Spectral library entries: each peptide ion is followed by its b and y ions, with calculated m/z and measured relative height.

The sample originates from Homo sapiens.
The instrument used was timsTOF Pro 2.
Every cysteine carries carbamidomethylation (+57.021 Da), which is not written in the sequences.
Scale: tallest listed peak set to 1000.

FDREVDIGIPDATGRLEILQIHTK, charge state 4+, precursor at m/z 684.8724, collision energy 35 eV
385.219 218 "y3";
466.727 282 "b8++";
498.303 218 "y4";
548.246 155 "b4";
626.362 274 "y5";
647.315 218 "b5";
654.393 396 "y11++";
704.917 327 "y12++";
739.446 114 "y6";
740.436 404 "y13++";
762.342 195 "b6";
797.949 264 "y14++";
846.476 1000 "y15++";
932.447 358 "b8";
1045.531 241 "b9";
1257.611 305 "b11"

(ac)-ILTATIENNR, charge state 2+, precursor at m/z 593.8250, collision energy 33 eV
403.205 682 "y3";
645.331 786 "y5";
655.403 883 "b6";
746.379 851 "y6";
784.445 1000 "b7";
817.416 734 "y7";
918.464 961 "y8";
1031.548 636 "y9"

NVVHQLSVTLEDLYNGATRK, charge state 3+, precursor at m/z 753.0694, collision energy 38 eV
214.119 232 "b2";
303.214 313 "y2";
313.187 242 "b3";
346.198 442 "b6++";
389.714 453 "b7++";
404.262 200 "y3";
405.217 729 "y7++";
439.248 397 "b8++";
450.246 384 "b4";
461.759 858 "y8++";
489.772 542 "b9++";
532.320 553 "y5";
546.314 305 "b10++";
578.305 453 "b5";
583.794 197 "y10++";
610.835 413 "b11++";
640.336 203 "y11++";
646.363 490 "y6";
668.349 432 "b12++";
690.859 324 "y12++";
691.389 1000 "b6";
740.394 471 "y13++";
778.421 339 "b7";
783.910 397 "y14++";
806.422 179 "b14++";
809.426 603 "y7";
840.452 245 "y15++";
877.489 211 "b8";
904.481 666 "y16++";
922.510 400 "y8";
973.010 260 "y17++";
978.537 232 "b9";
1022.545 260 "y18++";
1037.537 576 "y9";
1091.621 250 "b10";
1166.580 347 "y10";
1220.663 95 "b11";
1279.664 97 "y11";
1335.690 260 "b12";
1380.712 303 "y12";
1448.774 179 "b13"

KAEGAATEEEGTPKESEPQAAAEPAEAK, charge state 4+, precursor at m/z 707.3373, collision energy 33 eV
386.203 224 "b4";
444.209 625 "b9++";
457.241 430 "b5";
515.282 557 "y5";
528.278 599 "b6";
537.241 827 "b11++";
541.777 869 "y11++";
587.765 856 "b12++";
644.325 1000 "y6";
715.362 840 "y7";
758.368 405 "b8";
786.399 110 "y8";
808.376 224 "b16++";
826.910 477 "y16++";
857.436 388 "y9";
872.897 768 "b17++";
877.434 574 "y17++";
887.411 367 "b9";
905.945 797 "y18++";
921.424 553 "b18++";
985.453 329 "b19++";
985.495 354 "y10";
1016.453 604 "b10";
1020.971 848 "b20++";
1073.475 776 "b11";
1156.530 743 "b23++";
1174.522 367 "b12";
1185.551 498 "y23++"

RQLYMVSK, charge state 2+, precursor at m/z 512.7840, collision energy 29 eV
234.145 649 "y2";
333.213 1000 "y3";
398.251 799 "b3";
464.254 531 "y4";
561.314 763 "b4";
692.355 887 "b5";
740.401 510 "y6";
791.423 995 "b6";
868.460 469 "y7";
878.455 134 "b7"

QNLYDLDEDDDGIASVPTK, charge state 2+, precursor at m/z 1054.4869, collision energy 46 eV
345.213 1000 "y3";
356.193 515 "b3";
444.282 785 "y4";
519.256 985 "b4";
531.314 795 "y5";
602.351 580 "y6";
634.283 385 "b5";
747.367 315 "b6";
772.456 440 "y8";
862.394 65 "b7";
887.483 845 "y9";
991.437 510 "b8";
1002.510 485 "y10";
1117.537 445 "y11";
1361.607 120 "y13";
1506.623 180 "b13"

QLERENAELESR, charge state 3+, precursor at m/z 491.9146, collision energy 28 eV
391.194 419 "y3";
504.278 756 "y4";
616.797 610 "y10++";
633.320 1000 "y5";
673.339 902 "y11++";
704.357 620 "y6";
770.379 576 "b6";
818.400 595 "y7";
841.416 210 "b7"

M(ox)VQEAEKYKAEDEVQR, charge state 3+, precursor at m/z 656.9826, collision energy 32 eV
375.170 246 "b3";
562.276 274 "b9++";
575.249 356 "b5";
633.328 344 "y10++";
646.315 248 "y5";
697.849 134 "y11++";
704.292 204 "b6";
733.368 356 "y12++";
775.358 194 "y6";
797.889 281 "y13++";
846.395 194 "y7";
861.918 1000 "y14++";
974.490 185 "y8";
995.450 213 "b8";
1137.553 122 "y9"

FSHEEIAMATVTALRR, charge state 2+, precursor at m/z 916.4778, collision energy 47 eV
372.167 809 "b3";
501.209 595 "b4";
515.341 595 "y4";
630.252 625 "b5";
715.457 202 "y6";
743.336 532 "b6";
814.373 1000 "b7";
816.505 688 "y7";
887.542 277 "y8";
945.413 619 "b8";
1016.451 682 "b9";
1018.583 289 "y9";
1089.620 694 "y10";
1202.704 451 "y11";
1657.837 358 "b15"